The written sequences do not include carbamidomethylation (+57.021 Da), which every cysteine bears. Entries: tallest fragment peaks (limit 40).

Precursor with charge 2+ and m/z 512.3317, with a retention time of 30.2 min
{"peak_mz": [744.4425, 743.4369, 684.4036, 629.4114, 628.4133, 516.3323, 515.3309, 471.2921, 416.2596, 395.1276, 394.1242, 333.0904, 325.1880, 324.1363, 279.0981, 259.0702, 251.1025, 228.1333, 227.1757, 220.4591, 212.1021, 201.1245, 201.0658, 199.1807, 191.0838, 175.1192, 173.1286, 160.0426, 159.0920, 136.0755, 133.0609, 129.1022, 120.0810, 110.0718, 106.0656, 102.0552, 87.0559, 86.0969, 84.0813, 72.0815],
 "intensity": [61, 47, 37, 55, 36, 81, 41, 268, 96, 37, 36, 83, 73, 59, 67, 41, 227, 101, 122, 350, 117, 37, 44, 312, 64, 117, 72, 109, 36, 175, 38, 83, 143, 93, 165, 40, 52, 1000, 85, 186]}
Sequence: LIINVPNIK - 90%
Modified residues: none | Formula: C48H86N12O12 | Share of listed intensity explained: 45% | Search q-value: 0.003 | Taxon: Plasmodium falciparum | Neutral mass: 1022.649 Da | Order not shown by the fragments: N4-V5, P6-K9
Explained peaks: 471.2921 is y4 | 684.4036 is y6 | 227.1757 is b2 | 129.1022 is y1-H2O | 199.1807 is a2 | 325.1880 is int(PNI) | 72.0815 is Imm-V | 84.0813 is Imm-K-NH3 | 86.0969 is Imm-L/I | 87.0559 is Imm-N

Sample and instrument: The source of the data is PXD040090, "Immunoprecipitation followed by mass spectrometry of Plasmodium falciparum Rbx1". The sample is from Plasmodium falciparum 3D7. The protein sample was treated with trypsin for digestion. Recorded with HCD fragmentation (instrument: Q Exactive HF).